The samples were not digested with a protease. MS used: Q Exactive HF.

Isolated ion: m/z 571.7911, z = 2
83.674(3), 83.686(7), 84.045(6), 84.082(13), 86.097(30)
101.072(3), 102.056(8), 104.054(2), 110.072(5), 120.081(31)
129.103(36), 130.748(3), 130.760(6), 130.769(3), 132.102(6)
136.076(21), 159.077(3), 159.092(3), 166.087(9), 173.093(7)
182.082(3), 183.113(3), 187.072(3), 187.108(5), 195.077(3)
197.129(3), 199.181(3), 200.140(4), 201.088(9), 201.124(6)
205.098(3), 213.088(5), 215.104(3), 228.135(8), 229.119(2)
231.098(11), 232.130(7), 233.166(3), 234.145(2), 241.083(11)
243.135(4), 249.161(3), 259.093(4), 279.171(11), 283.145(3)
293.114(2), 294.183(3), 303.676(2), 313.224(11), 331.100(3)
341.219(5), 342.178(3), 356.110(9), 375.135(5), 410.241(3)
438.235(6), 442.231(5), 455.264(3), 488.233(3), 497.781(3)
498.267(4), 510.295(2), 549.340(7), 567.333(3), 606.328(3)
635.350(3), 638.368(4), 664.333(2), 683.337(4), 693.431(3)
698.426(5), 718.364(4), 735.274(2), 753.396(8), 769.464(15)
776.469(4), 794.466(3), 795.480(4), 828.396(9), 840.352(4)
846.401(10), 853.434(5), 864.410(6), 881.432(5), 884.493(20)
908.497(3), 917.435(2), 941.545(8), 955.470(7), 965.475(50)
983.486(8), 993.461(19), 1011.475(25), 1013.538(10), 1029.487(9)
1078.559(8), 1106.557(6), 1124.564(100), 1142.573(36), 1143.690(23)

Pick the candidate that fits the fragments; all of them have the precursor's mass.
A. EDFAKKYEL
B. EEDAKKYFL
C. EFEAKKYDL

Option B, EEDAKKYFL.

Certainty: 99%
What each peak is:
Imm-E-H2O	84.045
Imm-K-NH3	84.082
Imm-L/I	86.097
a1	102.056
Imm-F	120.081
y1	132.102
Imm-Y	136.076
a2	231.098
b2-H2O	241.083
b2	259.093
y2	279.171
b3-H2O	356.110
y3	442.231
y8-H2O²⁺	498.267
int. KKYF	567.333
b6-H2O	683.337
y5	698.426
y6	769.464
b7-H2O	846.401
b7	864.410
y7	884.493
a8	983.486
b8-H2O	993.461
b8	1011.475
y8	1013.538
precursor	1142.573